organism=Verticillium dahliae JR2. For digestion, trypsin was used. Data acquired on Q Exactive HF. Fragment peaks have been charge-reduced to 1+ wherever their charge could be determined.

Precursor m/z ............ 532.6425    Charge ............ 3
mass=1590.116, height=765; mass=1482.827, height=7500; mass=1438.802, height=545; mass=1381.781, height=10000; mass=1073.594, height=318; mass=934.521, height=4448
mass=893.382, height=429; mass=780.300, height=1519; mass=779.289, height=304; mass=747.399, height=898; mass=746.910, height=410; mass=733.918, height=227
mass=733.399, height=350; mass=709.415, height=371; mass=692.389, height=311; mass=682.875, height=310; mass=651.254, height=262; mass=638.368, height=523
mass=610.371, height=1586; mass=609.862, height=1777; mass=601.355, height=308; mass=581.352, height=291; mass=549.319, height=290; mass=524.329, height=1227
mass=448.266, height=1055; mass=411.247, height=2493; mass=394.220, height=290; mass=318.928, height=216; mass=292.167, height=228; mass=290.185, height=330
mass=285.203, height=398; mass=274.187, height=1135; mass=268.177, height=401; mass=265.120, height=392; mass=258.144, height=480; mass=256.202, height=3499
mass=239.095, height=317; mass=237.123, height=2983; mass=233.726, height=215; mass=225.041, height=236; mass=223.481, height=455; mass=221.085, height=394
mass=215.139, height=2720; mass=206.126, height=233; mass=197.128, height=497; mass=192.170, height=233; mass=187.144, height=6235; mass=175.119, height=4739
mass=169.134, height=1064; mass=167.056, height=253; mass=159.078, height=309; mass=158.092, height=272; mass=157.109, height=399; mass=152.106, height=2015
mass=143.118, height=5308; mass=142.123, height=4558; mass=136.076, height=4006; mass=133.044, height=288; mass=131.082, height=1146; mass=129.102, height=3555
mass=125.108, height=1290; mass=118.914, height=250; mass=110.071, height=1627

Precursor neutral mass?
The m/z less the proton mass (1.00728), all multiplied by 3, is 1594.906 Da.

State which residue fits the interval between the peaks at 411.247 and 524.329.
Peak-to-peak difference 113.082; matches leucine or isoleucine (L/I), residue mass 113.084.

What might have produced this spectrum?
LTYKRPGAANLHVR
Match probability: 0.99

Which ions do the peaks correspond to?
110.071: imm(H) | 136.076: imm(Y) | 157.109: y1-H2O | 158.092: y1-NH3 | 175.119: y1 | 187.144: a2 | 197.128: b2-H2O | 206.126: y3++ | 215.139: b2 | 237.123: internal TY-CO | 265.120: internal TY | 274.187: y2 | 285.203: internal KR | 292.167: internal YK | 394.220: y3-NH3 | 411.247: y3 | 448.266: internal YKR | 524.329: y4 | 609.862: y11++ | 638.368: y5 | 682.875: y12-NH3++ | 692.389: y6-NH3 | 709.415: y6 | 733.399: y13-NH3++ | 934.521: y9 | 1073.594: y10-NH3 | 1381.781: y12 | 1482.827: y13

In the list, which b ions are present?
b2.

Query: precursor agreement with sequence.
The m/z calculates to 532.6425, so the error is 0.0 ppm.